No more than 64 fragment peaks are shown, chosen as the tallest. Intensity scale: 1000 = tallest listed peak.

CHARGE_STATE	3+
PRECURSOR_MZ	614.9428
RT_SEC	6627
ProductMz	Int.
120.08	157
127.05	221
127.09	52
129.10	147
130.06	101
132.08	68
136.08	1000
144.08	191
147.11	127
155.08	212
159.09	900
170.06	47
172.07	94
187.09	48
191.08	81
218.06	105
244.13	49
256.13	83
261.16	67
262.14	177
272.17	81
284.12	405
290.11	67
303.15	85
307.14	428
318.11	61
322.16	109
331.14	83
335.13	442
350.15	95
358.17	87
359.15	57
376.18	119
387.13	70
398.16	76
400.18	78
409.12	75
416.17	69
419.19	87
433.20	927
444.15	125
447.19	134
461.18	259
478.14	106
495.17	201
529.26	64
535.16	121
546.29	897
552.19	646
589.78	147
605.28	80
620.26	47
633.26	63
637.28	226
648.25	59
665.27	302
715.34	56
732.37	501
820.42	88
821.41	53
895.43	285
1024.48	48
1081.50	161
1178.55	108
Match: [Carbamidomethyl]-NYC[Carbamidomethyl]GLPGEYWLGNDK (85%)
Molecular formula: C82H115N21O26S; Bonds covered: 13 of 14; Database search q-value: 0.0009; From protein: Fibrinogen beta chain (FGB, P02675); Position in protein: 314-328; Species: Homo sapiens; Precursor neutral mass: 1841.807 Da; Order not fixed by the main ion series: G7-E8
Assigned peaks:
  127.09 internal PG-CO
  129.10 y1-H2O
  136.08 imm. Y
  144.08 a1
  147.11 y1
  155.08 internal PG
  159.09 imm. W
  172.07 b1
  218.06 internal C[Carbamidomethyl]G
  244.13 y2-H2O
  262.14 y2
  284.12 internal PGE
  307.14 a2
  318.11 b2-NH3
  322.16 internal YW-CO
  331.14 internal C[Carbamidomethyl]GL
  335.13 b2
  350.15 internal YW
  358.17 y3-H2O
  359.15 y3-NH3
  376.18 y3
  400.18 internal LGND
  433.20 y4
  447.19 internal PGEY
  478.14 b3-NH3
  495.17 b3
  529.26 y5-NH3
  535.16 b4-NH3
  546.29 y5
  552.19 b4
  589.78 y10²⁺
  637.28 a5
  648.25 b5-NH3
  665.27 b5
  715.34 y6-NH3
  732.37 y6
  895.43 y7
  1081.50 y9
  1178.55 y10

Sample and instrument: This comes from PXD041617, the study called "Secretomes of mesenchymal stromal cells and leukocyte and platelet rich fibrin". Taxonomy: Homo sapiens. Experimental condition: material: L-PRF conditioned medium; extract: conditioned medium, 3 kDa ultrafiltration. The peptides come from proteins digested with trypsin. Which instrument and fragmentation? LTQ Orbitrap Elite and HCD.